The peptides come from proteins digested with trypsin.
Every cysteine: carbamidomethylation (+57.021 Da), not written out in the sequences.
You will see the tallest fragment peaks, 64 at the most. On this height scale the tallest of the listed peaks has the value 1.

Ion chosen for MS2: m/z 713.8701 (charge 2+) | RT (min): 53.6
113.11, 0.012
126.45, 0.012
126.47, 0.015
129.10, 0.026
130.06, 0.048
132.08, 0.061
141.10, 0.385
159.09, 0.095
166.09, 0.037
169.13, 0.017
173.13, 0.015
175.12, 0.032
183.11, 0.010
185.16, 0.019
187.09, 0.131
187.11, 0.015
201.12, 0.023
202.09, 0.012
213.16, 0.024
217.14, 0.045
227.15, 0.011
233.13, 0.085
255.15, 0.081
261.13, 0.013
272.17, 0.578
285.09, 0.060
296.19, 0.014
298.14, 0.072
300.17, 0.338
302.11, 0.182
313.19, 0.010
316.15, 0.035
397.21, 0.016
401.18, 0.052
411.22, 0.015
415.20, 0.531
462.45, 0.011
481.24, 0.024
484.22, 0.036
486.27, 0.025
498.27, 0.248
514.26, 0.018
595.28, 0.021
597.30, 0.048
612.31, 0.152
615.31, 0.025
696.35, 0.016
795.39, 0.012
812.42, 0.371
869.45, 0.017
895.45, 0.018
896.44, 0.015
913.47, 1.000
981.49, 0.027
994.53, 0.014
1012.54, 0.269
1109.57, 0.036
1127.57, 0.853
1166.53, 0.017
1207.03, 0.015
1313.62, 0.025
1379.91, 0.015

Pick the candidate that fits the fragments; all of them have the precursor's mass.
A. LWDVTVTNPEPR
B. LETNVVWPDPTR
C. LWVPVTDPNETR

LWDVTVTNPEPR (A).

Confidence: 99%
Matched peaks: 159.09 (immonium W); 173.13 (int VT-CO); 175.12 (y1); 183.11 (int VT-H2O); 201.12 (int VT); 255.15 (y2-NH3); 272.17 (y2); 298.14 (int DVT-H2O); 300.17 (b2); 302.11 (int WD); 316.15 (int DVT); 401.18 (int WDV); 415.20 (b3); 481.24 (y4-NH3); 498.27 (y4); 514.26 (b4); 597.30 (b5-H2O); 612.31 (y5); 615.31 (b5); 795.39 (y7-NH3); 812.42 (y7); 896.44 (y8-NH3); 913.47 (y8); 994.53 (y9-H2O); 1012.54 (y9); 1109.57 (y10-H2O); 1127.57 (y10)